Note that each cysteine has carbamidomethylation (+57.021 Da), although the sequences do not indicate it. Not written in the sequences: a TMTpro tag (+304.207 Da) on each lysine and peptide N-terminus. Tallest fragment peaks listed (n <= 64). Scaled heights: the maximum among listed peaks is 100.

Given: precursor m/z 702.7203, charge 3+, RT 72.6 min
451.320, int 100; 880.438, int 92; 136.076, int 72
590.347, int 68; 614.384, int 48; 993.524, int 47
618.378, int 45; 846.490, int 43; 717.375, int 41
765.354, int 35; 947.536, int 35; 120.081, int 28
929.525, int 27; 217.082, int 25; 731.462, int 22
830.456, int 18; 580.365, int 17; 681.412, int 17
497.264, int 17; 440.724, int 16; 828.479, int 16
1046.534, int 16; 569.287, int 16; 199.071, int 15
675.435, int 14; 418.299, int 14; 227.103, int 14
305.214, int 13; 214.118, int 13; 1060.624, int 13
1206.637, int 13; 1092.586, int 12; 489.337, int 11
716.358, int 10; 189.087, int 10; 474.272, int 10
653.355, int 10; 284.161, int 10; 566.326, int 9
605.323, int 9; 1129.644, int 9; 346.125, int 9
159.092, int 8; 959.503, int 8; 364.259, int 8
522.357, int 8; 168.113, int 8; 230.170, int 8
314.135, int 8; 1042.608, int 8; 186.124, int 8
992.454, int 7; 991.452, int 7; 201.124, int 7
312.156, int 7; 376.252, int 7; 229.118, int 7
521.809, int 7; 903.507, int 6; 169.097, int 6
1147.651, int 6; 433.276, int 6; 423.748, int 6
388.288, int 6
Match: IAELDTLSEESYK [near certain]
Order not shown by the fragments: E10-S11
Marked peaks:
451.320, int 100 (y1+); 880.438, int 92 (?); 136.076, int 72 (imm. Y)
590.347, int 68 (?); 614.384, int 48 (y2+); 993.524, int 47 (?)
618.378, int 45 (b3+); 846.490, int 43 (b5+); 717.375, int 41 (?)
765.354, int 35 (?); 947.536, int 35 (b6+); 120.081, int 28 (?)
929.525, int 27 (b6-H2O+); 217.082, int 25 (int DT); 731.462, int 22 (b4+)
830.456, int 18 (y4+); 580.365, int 17 (?); 681.412, int 17 (?)
497.264, int 17 (?); 440.724, int 16 (?); 828.479, int 16 (b5-H2O+)
1046.534, int 16 (y6+); 569.287, int 16 (?); 199.071, int 15 (int DT-H2O)
675.435, int 14 (?); 418.299, int 14 (b1+); 227.103, int 14 (?)
305.214, int 13 (intact tag); 214.118, int 13 (?); 1060.624, int 13 (b7+)
1206.637, int 13 (?); 1092.586, int 12 (?); 489.337, int 11 (b2+)
716.358, int 10 (?); 189.087, int 10 (int DT-CO); 474.272, int 10 (?)
653.355, int 10 (?); 284.161, int 10 (?); 566.326, int 9 (?)
605.323, int 9 (?); 1129.644, int 9 (b8-H2O+); 346.125, int 9 (int SEE)
159.092, int 8 (?); 959.503, int 8 (y5+); 364.259, int 8 (?)
522.357, int 8 (?); 168.113, int 8 (?); 230.170, int 8 (?)
314.135, int 8 (?); 1042.608, int 8 (b7-H2O+); 186.124, int 8 (?)
992.454, int 7 (?); 991.452, int 7 (?); 201.124, int 7 (int LS)
312.156, int 7 (?); 376.252, int 7 (?); 229.118, int 7 (int LD)
521.809, int 7 (?); 903.507, int 6 (?); 169.097, int 6 (?)
1147.651, int 6 (b8+); 433.276, int 6 (?); 423.748, int 6 (?)
388.288, int 6 (?)

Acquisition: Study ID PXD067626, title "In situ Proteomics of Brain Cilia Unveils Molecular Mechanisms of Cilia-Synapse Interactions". The sample derives from Mus musculus. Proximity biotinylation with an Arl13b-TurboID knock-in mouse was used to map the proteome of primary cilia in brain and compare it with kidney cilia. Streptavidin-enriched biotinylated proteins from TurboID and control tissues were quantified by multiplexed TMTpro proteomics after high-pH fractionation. The sample: extract: streptavidin-enriched biotinylated proteins; fraction: fraction 4. The proteins had been digested by trypsin. Method used for fragmentation: HCD.